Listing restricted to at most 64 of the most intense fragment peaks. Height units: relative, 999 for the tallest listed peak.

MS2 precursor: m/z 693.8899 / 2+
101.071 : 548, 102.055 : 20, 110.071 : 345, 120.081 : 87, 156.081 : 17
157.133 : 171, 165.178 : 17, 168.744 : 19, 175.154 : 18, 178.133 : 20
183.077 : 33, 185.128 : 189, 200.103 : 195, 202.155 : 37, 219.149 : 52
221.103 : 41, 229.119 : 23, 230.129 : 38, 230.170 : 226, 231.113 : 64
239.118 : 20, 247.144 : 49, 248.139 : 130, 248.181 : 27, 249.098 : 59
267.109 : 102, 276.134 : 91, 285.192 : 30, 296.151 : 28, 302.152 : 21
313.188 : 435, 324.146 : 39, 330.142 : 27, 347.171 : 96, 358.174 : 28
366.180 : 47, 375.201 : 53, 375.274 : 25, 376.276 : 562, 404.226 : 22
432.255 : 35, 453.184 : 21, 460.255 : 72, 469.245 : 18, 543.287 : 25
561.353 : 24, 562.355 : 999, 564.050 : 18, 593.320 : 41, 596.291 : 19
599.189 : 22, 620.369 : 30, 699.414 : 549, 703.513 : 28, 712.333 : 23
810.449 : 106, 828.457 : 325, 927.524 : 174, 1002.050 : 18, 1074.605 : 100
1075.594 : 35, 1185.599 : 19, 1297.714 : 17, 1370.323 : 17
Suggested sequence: LAQFVEHWK(tmt)
Probability correct: 99%
Chemical formula: C64[13C]4H100N15[15N]O15
Calculated mass: 1385.7659 Da
Precursor error: -0.4 ppm
Share of listed intensity explained: 86%
Bond coverage: 7 of 8
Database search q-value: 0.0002
Species: Mus musculus
Observed mass: 1385.765 Da
Marked peaks:
- 101.071: imm. Q
- 102.055: imm. E
- 110.071: imm. H
- 120.081: imm. F
- 157.133: a2
- 185.128: b2
- 200.103: internal-AQ
- 219.149: internal-FV-CO
- 229.119: internal-VE
- 230.170: tag ion
- 247.144: internal-FV
- 248.139: internal-QF-CO
- 249.098: internal-EH-H2O
- 267.109: internal-EH
- 276.134: internal-QF
- 285.192: a3
- 296.151: internal-HW-CO
- 313.188: b3
- 324.146: internal-HW
- 347.171: internal-AQF
- 366.180: internal-VEH
- 375.201: internal-QFV
- 376.276: y1
- 460.255: b4
- 562.355: y2
- 593.320: y7-NH3²⁺
- 699.414: y3
- 810.449: y4-H2O
- 828.457: y4
- 927.524: y5

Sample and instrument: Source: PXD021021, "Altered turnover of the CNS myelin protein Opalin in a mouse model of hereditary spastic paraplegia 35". This sample is of Mus musculus origin. Protein cleavage by trypsin. Data were collected on LTQ Orbitrap Velos. Processing: isotope clusters collapsed and converted to charge 1; other peaks left as measured.